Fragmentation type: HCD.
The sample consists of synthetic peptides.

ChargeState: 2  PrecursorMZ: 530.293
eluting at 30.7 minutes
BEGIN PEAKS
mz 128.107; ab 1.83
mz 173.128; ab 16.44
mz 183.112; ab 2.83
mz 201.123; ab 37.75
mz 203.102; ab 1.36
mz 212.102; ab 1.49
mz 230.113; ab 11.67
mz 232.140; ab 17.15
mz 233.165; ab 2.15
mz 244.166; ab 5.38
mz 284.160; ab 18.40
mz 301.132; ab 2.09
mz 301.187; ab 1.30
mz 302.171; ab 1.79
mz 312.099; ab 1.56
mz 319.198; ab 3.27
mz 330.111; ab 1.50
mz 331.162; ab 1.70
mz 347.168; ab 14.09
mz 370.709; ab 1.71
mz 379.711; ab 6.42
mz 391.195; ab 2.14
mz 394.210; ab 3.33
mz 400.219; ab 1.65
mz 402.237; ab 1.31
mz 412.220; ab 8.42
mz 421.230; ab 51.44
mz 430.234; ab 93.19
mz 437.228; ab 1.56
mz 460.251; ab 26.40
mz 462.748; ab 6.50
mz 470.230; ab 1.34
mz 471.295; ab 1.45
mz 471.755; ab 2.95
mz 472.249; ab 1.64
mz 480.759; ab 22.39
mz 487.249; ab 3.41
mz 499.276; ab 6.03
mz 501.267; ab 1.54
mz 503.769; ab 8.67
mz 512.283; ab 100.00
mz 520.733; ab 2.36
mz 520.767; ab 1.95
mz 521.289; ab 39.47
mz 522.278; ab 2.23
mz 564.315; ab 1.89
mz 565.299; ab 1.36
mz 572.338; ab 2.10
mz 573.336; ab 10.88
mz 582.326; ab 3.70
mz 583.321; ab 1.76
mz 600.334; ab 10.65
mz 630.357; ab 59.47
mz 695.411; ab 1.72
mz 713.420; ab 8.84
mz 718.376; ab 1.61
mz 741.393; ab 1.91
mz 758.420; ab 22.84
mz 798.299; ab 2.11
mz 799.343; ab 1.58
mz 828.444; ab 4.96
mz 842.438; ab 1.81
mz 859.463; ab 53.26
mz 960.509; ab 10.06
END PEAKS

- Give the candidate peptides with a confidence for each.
  VTTQGLLDGR
Chance of being right: 0.99
Other candidates: -

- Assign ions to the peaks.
  232.140 is y2; 347.168 is y3; 460.251 is y4; 573.336 is y5; 630.357 is y6; 758.420 is y7; 379.711 is y7++; 859.463 is y8; 960.509 is y9; 480.759 is y9++; 201.123 is b2; 302.171 is b3; 487.249 is b5; 600.334 is b6; 713.420 is b7; 828.444 is b8; 741.393 is y7-NH3; 370.709 is y7-H2O++; 842.438 is y8-NH3; 421.230 is y8-H2O++; 471.755 is y9-H2O++; 472.249 is y9-NH3++; 183.112 is b2-H2O; 284.160 is b3-H2O; 412.220 is b4-H2O; 582.326 is b6-H2O; 695.411 is b7-H2O; 173.128 is a2; 572.338 is a6; 521.289 is precursor-H2O++; 203.102 is TT internal; 212.102 is TQ-H2O internal; 230.113 is TQ internal; 331.162 is TTQ internal; 400.219 is TQGL internal

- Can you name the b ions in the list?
  b2, b3, b5, b6, b7 and b8.

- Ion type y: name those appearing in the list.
  y2, y3, y4, y5, y6, y7, y8 and y9.

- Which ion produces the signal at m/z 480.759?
  m/z 480.759 is y9++: the last 9 residues (TTQGLLDGR), charge 2+.